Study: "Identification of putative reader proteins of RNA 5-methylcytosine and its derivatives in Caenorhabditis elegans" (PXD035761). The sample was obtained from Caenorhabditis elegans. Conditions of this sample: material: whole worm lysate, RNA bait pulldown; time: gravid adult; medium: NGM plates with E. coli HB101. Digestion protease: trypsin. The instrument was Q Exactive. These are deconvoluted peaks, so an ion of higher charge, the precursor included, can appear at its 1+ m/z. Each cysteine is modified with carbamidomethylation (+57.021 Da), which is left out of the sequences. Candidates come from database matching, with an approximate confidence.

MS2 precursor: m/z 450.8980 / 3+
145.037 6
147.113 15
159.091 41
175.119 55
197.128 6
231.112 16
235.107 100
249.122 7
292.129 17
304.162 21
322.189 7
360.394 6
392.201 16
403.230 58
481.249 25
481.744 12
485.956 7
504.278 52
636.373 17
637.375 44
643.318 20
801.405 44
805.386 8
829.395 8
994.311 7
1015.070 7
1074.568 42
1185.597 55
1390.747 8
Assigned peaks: 175.119: y1, 304.162: y2, 403.230: y3, 504.278: y4, 805.386: y6, 481.249: y7 2+, 1074.568: y8, 643.318: b5-H2O, 829.395: b6-H2O, 249.122: a2, 159.091: Imm-W
Interpretation: EFLRDWTVER [high]
Formula: C61H91N17O18 | Theoretical neutral mass: 1349.6728 Da | Organism: Caenorhabditis elegans | Observed mass: 1349.672 Da